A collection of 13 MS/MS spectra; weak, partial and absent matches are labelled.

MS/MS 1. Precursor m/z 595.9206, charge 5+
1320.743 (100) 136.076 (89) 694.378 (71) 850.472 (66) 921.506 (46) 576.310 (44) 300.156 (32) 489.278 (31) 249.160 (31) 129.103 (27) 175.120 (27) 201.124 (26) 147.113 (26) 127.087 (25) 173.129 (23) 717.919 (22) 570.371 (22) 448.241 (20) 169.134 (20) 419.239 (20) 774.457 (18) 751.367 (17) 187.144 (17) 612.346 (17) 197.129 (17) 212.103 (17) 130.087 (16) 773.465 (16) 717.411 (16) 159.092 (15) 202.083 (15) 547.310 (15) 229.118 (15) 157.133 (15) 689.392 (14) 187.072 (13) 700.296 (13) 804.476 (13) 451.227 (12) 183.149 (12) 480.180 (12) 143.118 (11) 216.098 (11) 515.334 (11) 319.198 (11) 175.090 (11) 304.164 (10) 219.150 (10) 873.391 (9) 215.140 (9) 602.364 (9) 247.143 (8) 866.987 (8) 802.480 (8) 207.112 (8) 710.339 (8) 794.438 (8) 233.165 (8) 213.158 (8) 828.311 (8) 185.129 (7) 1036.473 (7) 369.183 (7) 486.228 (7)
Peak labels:
175.120 y1+
570.371 y4+
612.346 y10++
1320.743 y11+
717.411 y12++
866.987 y15++
187.072 b2+
700.296 b8-H2O+
717.919 y12++ 13C
Candidates, best first:
1. EGNASGTTLLDALDAILPPSRPTDK[Carbamidomethyl]PLR - 35%
2. other - 65%

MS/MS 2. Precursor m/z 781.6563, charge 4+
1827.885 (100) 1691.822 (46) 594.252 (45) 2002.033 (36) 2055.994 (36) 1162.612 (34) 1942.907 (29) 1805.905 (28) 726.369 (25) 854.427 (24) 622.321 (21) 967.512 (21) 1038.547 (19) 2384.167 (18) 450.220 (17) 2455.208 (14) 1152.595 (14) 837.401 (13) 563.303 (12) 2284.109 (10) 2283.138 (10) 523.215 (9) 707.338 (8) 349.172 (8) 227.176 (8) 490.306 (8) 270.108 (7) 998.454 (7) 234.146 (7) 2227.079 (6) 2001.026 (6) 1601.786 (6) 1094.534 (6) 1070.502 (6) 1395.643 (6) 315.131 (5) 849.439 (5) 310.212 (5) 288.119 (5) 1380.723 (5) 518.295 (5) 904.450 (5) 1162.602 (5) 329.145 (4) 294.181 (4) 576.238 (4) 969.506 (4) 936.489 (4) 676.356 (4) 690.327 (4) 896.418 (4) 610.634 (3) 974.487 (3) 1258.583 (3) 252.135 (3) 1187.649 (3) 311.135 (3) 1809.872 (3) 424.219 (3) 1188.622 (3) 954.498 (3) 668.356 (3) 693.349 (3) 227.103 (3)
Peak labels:
1601.786 y13+
1827.885 y15+
1942.907 y16+
2055.994 y17+
2283.138 y20+
2384.167 y21+
2455.208 y22+
227.176 b2+
1809.872 y15-H2O+
310.212 internal-LPV
311.135 internal-EAQ-H2O
329.145 internal-EAQ
Candidates, best first:
1. LLEAQIATGGIIDPEESHRLPVEMAYNR at M+1 - 80%
2. other - 20%

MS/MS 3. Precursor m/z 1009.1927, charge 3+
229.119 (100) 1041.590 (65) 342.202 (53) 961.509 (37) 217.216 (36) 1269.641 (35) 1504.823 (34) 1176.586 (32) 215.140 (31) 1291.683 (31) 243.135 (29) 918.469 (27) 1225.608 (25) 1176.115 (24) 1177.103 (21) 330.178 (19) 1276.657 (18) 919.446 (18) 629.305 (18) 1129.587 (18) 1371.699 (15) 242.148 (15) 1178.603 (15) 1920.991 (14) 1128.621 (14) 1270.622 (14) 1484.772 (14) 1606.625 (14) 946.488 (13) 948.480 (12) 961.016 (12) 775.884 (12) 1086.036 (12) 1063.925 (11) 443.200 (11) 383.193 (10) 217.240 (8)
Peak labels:
918.469 y7+
1178.603 y9+
1291.683 y10+
1504.823 y13+
1920.991 y17+
961.016 y17++
1176.115 y21++
1225.608 y22++
229.119 b2+
342.202 b3+
Candidates, best first:
1. DLLFSVDDSISESIGGVILFHETLYQK - 90%
Precursor mass error: +7.6 ppm

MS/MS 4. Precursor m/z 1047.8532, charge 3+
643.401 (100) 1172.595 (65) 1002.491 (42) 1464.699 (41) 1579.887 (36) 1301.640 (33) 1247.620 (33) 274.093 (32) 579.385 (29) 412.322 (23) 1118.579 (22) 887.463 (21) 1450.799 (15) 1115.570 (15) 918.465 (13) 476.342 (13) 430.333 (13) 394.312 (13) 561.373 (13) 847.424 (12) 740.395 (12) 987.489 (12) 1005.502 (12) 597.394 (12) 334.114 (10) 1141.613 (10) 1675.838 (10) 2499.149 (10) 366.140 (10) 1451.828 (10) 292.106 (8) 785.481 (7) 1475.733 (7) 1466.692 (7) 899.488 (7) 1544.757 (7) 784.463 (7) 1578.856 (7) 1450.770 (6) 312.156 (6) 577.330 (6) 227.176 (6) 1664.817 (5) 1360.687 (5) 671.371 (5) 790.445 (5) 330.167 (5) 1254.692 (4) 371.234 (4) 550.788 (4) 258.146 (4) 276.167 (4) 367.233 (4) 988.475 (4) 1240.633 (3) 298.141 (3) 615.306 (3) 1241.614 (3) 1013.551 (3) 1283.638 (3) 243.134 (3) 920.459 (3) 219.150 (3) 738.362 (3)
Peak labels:
276.167 y2+
577.330 y5+
740.395 y6+
887.463 y7+
1002.491 y8+
1115.570 y9+
1172.595 y10+
1301.640 y11+
1464.699 y12+
1664.817 y14+
847.424 b8+
918.465 b9+
1005.502 b10+
1118.579 b11+
1247.620 b12+
1475.733 b14+
738.362 b14++
1675.838 b16+
1283.638 y11-H2O+
615.306 b6-NH3+
987.489 b10-H2O+
988.475 b10-NH3+
550.788 b11-H2O++
1544.757 b15-H2O+
243.134 internal-IE
312.156 internal-SIE-H2O
330.167 internal-SIE
Candidates, best first:
1. RTLSSSSQASIEIDSLYEGIDFYTSITR at M+2 - 99%

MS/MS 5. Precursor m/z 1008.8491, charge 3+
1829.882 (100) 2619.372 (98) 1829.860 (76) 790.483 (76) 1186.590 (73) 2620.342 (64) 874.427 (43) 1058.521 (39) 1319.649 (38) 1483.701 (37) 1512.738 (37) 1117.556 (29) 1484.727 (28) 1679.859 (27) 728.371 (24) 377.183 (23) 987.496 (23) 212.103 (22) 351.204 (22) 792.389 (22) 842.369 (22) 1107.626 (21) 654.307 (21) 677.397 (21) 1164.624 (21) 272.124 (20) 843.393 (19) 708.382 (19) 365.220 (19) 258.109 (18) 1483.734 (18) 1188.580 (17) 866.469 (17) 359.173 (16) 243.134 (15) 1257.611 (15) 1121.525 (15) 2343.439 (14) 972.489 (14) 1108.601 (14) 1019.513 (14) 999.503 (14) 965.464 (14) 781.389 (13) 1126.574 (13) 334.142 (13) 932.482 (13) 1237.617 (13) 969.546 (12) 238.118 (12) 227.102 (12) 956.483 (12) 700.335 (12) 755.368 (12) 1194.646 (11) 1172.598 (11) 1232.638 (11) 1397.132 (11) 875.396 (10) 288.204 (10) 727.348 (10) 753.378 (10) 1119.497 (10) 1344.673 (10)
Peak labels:
700.335 y6+
987.496 y9+
1058.521 y10+
1186.590 y12+
1257.611 y13+
728.371 y15++
1512.738 y16+
1829.882 y19+
2619.372 y27+
258.109 b3+
755.368 b8+
1194.646 b12+
1019.513 y21-H2O++
1126.574 y23-NH3++
351.204 internal-PPGV
Candidates, best first:
1. EAGFPPGVVNILPGYGPTAGAAISSHMGIDK at M+1 - 90%

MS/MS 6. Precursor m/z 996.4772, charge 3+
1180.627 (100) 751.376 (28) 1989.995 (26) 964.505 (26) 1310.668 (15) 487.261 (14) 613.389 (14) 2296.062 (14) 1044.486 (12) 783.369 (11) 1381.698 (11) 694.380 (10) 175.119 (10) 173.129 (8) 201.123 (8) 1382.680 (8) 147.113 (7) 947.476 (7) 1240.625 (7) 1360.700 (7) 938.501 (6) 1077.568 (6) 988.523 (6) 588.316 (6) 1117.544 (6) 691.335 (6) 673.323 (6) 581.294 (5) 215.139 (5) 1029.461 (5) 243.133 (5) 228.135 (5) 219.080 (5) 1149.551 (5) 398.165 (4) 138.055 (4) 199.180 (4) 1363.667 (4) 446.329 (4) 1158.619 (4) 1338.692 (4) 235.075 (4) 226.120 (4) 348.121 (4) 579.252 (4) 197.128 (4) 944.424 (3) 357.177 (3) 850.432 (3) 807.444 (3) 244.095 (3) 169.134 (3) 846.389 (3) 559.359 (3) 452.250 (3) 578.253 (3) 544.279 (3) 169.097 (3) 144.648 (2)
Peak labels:
175.119 y1+
487.261 y4+
588.316 y5+
751.376 y6+
850.432 y7+
1077.568 y9+
1240.625 y10+
2296.062 y20+
235.075 b2+
578.253 b5+
691.335 b6+
673.323 b6-H2O+
452.250 internal-PPTGV
579.252 b5+ 13C
Candidates, best first:
1. SM[Oxidation]TLELPPTGVSEDC[Carbamidomethyl]LYLNVYTPSQR at M+1 - 90%

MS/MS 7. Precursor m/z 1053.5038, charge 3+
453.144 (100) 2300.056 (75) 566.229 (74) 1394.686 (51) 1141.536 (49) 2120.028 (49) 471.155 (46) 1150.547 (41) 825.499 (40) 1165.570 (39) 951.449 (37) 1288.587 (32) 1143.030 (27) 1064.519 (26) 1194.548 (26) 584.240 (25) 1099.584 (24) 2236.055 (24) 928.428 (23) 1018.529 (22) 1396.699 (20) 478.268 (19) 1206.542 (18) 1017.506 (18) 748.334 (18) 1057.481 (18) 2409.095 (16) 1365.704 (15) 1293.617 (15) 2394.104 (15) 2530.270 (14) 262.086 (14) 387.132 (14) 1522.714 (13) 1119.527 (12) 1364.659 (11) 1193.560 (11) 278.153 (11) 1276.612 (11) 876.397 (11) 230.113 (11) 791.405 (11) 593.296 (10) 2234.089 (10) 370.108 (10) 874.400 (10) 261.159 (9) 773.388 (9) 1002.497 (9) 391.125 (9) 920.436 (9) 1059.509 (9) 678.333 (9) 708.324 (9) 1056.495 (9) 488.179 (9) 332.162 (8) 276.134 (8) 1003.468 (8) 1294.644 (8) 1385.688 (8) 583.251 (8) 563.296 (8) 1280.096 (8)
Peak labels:
563.296 y5+
678.333 y6+
791.405 y7+
951.449 y8+
1064.519 y9+
1165.570 y10+
1293.617 y11+
1394.686 y12+
773.388 y7-H2O+
1276.612 y11-NH3+
708.324 b13-H2O++
874.400 b16-NH3++
Candidates, best first:
1. GQFHEFQ[Deamidated]ESTIGAAFLTQTLC[Carbamidomethyl]LDDTTVK - 30%
2. GQ[Deamidated]FHEFQESTIGAAFLTQTLC[Carbamidomethyl]LDDTTVK - 30%
3. GQFHEFQESTIGAAFLTQTLC[Carbamidomethyl]LDDTTVK at M+1 - 20%
4. other - 20%

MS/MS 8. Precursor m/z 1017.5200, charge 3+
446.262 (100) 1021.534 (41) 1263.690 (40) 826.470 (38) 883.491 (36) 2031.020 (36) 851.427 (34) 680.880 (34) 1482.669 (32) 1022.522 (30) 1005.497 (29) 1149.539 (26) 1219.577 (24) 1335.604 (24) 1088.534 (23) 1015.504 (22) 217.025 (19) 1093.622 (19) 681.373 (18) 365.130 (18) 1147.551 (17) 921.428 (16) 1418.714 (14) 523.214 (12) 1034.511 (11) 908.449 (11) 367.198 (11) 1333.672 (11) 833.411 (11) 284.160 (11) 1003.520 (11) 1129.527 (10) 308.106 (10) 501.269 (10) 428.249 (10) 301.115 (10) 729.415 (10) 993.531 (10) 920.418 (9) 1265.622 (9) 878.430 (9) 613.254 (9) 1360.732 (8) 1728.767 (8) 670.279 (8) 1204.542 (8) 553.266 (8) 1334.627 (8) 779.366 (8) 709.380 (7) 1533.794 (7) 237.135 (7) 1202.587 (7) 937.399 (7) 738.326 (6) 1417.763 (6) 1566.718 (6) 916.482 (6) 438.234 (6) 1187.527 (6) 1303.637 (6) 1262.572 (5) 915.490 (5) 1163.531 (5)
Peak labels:
826.470 y8+
883.491 y9+
1093.622 y11+
1263.690 y13+
1360.732 y14+
680.880 y14++
1417.763 y15+
709.380 y15++
1015.504 y22++
284.160 b3+
438.234 b5+
851.427 b9+
908.449 b10+
1021.534 b11+
1333.672 b15+
833.411 b9-H2O+
1003.520 b11-H2O+
993.531 a11+
301.115 internal-GQD
367.198 internal-P[Oxidation]GPV
Candidates, best first:
1. GIP[Oxidation]GPVGEQGLP[Oxidation]GAAGQDGPP[Oxidation]GPLGP[Oxidation]P[Oxidation]GLP[Oxidation]GLK - 35%
2. other - 65%

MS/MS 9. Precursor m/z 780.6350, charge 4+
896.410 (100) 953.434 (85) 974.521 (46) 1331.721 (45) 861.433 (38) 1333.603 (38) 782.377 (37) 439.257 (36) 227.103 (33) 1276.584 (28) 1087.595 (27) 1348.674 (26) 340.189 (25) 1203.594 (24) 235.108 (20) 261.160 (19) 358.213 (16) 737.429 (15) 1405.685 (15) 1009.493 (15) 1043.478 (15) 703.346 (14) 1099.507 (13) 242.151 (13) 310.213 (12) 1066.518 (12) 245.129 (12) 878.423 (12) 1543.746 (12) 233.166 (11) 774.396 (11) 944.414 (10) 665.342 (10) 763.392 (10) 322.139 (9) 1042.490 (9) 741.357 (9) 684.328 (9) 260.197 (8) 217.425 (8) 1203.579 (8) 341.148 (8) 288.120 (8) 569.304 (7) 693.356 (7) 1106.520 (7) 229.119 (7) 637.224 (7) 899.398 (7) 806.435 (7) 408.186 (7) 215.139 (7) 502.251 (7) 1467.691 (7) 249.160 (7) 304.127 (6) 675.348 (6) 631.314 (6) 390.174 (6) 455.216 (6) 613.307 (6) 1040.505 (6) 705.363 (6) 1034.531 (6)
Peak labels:
260.197 y2+
569.304 y4+
684.328 y5+
741.357 y6+
953.434 y8+
1066.518 y9+
1405.685 y12+
703.346 y12++
235.108 b2+
322.139 b3+
1276.584 b11+
304.127 b3-H2O+
310.213 internal-IVP
340.189 internal-PEI
439.257 internal-PIVE
455.216 internal-VEPE
Candidates, best first:
1. YASIC[Carbamidomethyl]QM[Oxidation]HGIVPIVEPEILPDGDH[Carbamidomethyl]DLK - 30%
2. YASIC[Carbamidomethyl]QM[Oxidation]HGIVPIVEPEILPDGDHD[Carbamidomethyl]LK - 10%
3. other - 60%
Localization is not certain.

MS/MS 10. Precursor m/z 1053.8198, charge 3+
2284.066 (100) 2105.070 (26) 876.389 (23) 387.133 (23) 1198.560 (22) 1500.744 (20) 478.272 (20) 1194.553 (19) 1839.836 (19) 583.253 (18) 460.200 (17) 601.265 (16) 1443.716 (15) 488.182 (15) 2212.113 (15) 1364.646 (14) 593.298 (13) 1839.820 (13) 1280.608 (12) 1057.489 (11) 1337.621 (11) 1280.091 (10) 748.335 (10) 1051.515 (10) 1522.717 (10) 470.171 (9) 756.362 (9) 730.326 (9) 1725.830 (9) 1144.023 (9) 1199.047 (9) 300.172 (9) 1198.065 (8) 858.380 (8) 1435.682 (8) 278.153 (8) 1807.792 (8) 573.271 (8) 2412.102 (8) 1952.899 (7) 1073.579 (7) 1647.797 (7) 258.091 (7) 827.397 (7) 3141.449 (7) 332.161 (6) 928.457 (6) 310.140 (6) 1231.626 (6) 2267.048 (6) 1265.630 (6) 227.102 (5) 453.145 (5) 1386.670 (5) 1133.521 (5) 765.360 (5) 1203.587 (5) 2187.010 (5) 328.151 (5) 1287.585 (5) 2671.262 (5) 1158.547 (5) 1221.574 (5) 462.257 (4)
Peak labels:
278.153 y2+
478.272 y4+
593.298 y5+
756.362 y6+
827.397 y7+
928.457 y8+
1057.489 y9+
1194.553 y10+
1364.646 y12+
1435.682 y13+
1522.717 y14+
1839.820 y17+
1952.899 y18+
2187.010 y20+
2284.066 y21+
2412.102 y22+
1280.091 y23++
258.091 b2+
387.133 b3+
488.182 b4+
601.265 b5+
748.335 b6+
876.389 b7+
2267.048 y21-NH3+
1133.521 y21-H2O++
1198.065 y22-NH3++
470.171 b4-H2O+
583.253 b5-H2O+
730.326 b6-H2O+
858.380 b7-H2O+
573.271 a5+
227.102 internal-PE
310.140 internal-PET-H2O
328.151 internal-PET
332.161 internal-PSF
1198.560 y22-NH3++ 13C
Candidates, best first:
1. C[Carbamidomethyl]PETLFQPSFIGMESAGIHETAYN[Deamidated]SIMK - 99%
Precursor mass error: -0.7 ppm

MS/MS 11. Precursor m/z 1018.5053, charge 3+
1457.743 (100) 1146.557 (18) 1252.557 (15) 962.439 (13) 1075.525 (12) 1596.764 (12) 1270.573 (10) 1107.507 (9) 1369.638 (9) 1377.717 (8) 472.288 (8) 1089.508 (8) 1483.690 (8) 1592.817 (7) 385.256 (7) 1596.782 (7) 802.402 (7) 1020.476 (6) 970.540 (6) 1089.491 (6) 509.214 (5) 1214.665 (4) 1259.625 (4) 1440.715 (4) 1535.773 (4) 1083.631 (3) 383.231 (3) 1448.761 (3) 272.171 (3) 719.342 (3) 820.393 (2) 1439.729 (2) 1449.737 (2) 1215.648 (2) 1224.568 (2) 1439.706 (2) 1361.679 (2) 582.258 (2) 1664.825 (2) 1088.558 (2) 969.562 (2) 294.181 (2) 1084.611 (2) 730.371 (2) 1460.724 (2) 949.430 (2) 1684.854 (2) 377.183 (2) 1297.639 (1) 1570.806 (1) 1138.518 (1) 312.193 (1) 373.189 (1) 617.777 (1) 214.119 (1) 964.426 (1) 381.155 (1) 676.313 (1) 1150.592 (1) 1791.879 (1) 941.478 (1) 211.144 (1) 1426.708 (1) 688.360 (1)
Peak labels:
385.256 y3+
472.288 y4+
688.360 y6+
802.402 y7+
962.439 y8+
1075.525 y9+
1146.557 y10+
1259.625 y11+
1457.743 y13+
1570.806 y14+
1684.854 y15+
381.155 b3+
509.214 b4+
719.342 b6+
820.393 b7+
949.430 b8+
1020.476 b9+
1107.507 b10+
1270.573 b11+
1369.638 b12+
1483.690 b13+
1596.764 b14+
1439.729 y13-H2O+
1440.715 y13-NH3+
1089.491 b10-H2O+
1252.557 b11-H2O+
676.313 b12-H2O++
211.144 internal-PL
214.119 internal-VN
294.181 internal-PLT-H2O
312.193 internal-PLT
377.183 internal-YVN
383.231 internal-PTIA
Candidates, best first:
1. ADH[Carbamidomethyl]QPLTEASYVNIPTIALC[Carbamidomethyl]NTDSPLR - 50%
2. AD[Carbamidomethyl]HQPLTEASYVNIPTIALC[Carbamidomethyl]NTDSPLR - 15%
3. [Carbamidomethyl]-ADHQPLTEASYVNIPTIALC[Carbamidomethyl]NTDSPLR - 10%
4. other - 25%
Localization is not certain.

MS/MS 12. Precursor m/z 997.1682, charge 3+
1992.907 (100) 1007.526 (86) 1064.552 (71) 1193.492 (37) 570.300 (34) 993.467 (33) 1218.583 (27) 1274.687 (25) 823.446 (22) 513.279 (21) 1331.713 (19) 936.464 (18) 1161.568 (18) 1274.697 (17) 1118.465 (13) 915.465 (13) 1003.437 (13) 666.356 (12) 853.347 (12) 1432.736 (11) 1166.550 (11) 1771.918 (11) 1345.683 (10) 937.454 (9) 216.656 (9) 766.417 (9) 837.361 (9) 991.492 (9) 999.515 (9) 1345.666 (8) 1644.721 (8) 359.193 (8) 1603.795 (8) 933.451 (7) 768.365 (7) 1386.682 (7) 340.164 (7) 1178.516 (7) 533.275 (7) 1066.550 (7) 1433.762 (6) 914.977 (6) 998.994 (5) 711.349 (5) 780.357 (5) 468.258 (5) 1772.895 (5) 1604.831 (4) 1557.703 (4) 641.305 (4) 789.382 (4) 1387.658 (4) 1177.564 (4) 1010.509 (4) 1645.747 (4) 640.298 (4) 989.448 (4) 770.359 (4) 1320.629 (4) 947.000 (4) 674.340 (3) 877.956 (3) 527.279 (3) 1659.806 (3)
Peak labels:
513.279 y5+
570.300 y6+
766.417 y8+
823.446 y9+
1007.526 y11+
1064.552 y12+
1274.687 y14+
1331.713 y15+
666.356 y15++
1432.736 y16+
1603.795 y18+
1771.918 y20+
914.977 y21++
340.164 b5+
468.258 b6+
640.298 b8+
711.349 b9+
768.365 b10+
936.464 b12+
993.467 b13+
1161.568 b15+
1218.583 b16+
1386.682 b18+
877.956 y20-NH3++
1345.666 y32-NH3++
770.359 b20-H2O++
991.492 prec-NH3+++
Candidates, best first:
1. GPAGGKGDAGPAGPAGPAGNTGPLGPSGPVGPP[Oxidation]GAR - 70%
2. other - 30%

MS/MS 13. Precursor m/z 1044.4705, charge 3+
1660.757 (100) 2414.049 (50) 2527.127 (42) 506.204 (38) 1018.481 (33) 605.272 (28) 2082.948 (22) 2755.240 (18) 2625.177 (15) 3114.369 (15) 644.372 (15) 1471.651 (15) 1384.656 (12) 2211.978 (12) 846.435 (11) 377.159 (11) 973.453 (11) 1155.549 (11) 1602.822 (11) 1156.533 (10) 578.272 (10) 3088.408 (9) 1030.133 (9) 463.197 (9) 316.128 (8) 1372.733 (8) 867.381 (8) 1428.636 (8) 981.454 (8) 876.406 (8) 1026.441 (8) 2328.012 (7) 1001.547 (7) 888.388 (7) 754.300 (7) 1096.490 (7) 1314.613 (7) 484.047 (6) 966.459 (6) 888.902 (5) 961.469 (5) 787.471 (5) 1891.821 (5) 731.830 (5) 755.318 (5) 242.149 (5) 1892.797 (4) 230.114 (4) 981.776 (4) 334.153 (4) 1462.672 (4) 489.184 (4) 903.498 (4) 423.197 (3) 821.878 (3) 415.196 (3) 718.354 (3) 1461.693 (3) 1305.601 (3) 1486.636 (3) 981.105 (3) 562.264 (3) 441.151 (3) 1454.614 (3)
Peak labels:
644.372 y5+
846.435 y7+
961.469 y8+
1018.481 y9+
1155.549 y10+
578.272 y10++
1462.672 y13+
731.830 y13++
1660.757 y15+
888.388 y16++
973.453 y18++
2082.948 y19+
2211.978 y20+
2414.049 y22+
2527.127 y23+
2755.240 y25+
377.159 b2+
506.204 b3+
605.272 b4+
718.354 b5+
1471.651 b12+
821.878 y15-H2O++
242.149 internal-LQ
316.128 internal-WE
415.196 internal-WEV
423.197 internal-HGID
Candidates, best first:
1. [Carbamyl]-FWEVISDEHGIDPTGSYHGDSDLQLDR - 85%
2. other - 15%
Precursor mass error: -0.2 ppm

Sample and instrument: The sample was obtained from Danio rerio. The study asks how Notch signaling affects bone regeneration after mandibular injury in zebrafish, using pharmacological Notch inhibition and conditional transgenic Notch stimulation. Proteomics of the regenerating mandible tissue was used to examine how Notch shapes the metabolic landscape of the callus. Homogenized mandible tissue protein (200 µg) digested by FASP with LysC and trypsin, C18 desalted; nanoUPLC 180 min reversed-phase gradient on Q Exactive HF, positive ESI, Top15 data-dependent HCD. Protease: trypsin. Instrument | Q Exactive HF. Peaks come from MaxQuant's processed lists, in which most multiply charged fragments are given as 1+.